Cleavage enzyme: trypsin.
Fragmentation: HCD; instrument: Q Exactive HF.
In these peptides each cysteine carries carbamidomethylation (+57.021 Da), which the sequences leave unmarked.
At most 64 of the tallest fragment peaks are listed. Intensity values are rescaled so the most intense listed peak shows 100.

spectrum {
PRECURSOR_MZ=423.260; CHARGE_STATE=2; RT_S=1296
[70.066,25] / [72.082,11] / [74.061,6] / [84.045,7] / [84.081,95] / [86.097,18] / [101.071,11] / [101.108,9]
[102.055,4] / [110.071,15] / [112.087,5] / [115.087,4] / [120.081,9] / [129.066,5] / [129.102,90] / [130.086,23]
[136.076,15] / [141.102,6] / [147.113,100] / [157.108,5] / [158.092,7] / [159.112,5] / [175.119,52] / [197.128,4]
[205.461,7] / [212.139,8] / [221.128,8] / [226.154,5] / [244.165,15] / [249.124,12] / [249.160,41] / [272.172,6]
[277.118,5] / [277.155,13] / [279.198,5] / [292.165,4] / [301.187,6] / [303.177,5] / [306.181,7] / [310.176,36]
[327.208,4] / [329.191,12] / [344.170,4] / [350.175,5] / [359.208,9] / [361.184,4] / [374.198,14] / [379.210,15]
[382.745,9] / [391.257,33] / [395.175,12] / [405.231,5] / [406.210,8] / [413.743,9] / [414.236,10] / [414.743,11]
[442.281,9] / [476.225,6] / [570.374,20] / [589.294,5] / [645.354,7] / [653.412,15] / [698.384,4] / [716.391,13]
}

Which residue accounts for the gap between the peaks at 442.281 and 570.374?
The gap amounts to 128.093; the matching residue is lysine (K) at residue mass 128.095.

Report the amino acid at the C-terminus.
Arginine, written R.

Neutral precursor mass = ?
844.505 Da [(m/z − 1.00728) × 2].

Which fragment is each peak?
y_1 175.119
y_3 329.191
y_4 442.281
y_5 570.374
y_6 2+ 359.208
y_1-H2O 157.108
y_1-NH3 158.092
y_6-CH4SO 653.412
y_6-CH4SO 2+ 327.208
b_2-CH4SO 212.139
a_1 101.108
precursor-CH4SO 2+ 391.257
precursor-NH3 2+ 414.743
P immonium 70.066
K-NH3 immonium 84.081
L/I immonium 86.097
R-NH3 immonium 112.087

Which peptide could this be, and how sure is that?
KM[Oxidation]KLPGR (confidence 90%)

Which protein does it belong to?
Large ribosomal subunit protein eL18 (RPL18, Q07020), residues 69 to 75.